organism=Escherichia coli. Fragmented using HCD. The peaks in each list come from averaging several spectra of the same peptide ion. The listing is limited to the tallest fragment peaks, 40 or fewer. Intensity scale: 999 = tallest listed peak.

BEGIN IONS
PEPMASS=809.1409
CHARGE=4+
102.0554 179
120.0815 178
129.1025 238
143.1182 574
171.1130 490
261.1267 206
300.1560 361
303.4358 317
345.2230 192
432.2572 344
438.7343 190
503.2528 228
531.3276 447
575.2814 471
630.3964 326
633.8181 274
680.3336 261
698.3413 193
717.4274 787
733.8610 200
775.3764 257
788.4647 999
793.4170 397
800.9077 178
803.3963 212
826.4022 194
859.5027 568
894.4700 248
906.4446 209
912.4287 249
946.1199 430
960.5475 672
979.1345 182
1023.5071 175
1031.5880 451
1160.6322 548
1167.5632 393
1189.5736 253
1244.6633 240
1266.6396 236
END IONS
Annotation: 680.33 is y11^2+, 803.40 is y13^2+ +VF, 171.11 is b2 +GL, 300.16 is b3 +E, 129.10 is y1-H2O, 894.47 is y15-H2O^2+, 143.12 is a2, 102.06 is E immonium, 120.08 is F immonium
Match: GLEVTEEVFESAHSIVFDEAENRM(ox)HTIK, probability 60%